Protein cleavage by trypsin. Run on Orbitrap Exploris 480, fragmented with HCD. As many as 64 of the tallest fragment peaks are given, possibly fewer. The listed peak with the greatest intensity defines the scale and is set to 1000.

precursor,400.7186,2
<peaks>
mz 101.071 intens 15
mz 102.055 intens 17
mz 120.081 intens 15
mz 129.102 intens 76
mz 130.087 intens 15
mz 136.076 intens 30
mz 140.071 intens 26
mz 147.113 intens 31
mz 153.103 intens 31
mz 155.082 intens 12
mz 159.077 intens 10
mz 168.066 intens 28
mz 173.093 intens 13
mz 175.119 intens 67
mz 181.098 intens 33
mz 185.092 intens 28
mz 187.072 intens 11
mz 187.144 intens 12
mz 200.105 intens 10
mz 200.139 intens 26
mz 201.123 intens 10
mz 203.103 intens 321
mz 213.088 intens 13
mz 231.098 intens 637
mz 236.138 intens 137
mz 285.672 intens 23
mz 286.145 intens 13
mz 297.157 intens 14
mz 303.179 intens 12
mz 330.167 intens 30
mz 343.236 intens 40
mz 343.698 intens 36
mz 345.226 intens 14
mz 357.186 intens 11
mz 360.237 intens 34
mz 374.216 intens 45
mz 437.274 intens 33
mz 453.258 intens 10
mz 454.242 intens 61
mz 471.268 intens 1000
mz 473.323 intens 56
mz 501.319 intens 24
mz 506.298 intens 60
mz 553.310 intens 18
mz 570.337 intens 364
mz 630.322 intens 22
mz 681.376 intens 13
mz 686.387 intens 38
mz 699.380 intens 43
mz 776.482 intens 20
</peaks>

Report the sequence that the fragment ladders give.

Given a precursor m/z of 400.7186 and a charge of 2+, the neutral mass equals 799.423 Da.

Take water plus a proton (19.018) as the start and read the y series from the C-terminus:
y1 175.119: +156.101 = R
y2 303.179: +128.060 = Q
y3 374.216: +71.037 = A
y4 471.268: +97.052 = P
y5 570.337: +99.069 = V
y6 699.380: +129.043 = E
Interval from the last y ion to the full peptide (MH+): 101.05 = T

Starting from a proton (1.007), the b series reads from the N-terminus:
b2 231.098: +230.091 = possibly E + T, or M + V
b3 330.167: +99.069 = V

The peptide assignment is TEVPAQR, for which the calculated mass is 799.419 Da.

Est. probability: 99%
Ions assigned: 175.119 [y1 +R], 303.179 [y2 +Q], 374.216 [y3 +A], 471.268 [y4 +P], 236.138 [y4^2], 570.337 [y5 +V], 285.672 [y5^2], 699.380 [y6 +E], 231.098 [b2 +TE], 330.167 [b3 +V], 357.186 [y3-NH3], 453.258 [y4-H2O], 454.242 [y4-NH3], 553.310 [y5-NH3], 681.376 [y6-H2O], 213.088 [b2-H2O], 203.103 [a2], 200.105 [internal AQ], 297.157 [internal PAQ], 101.071 [imm(Q)], 102.055 [imm(E)]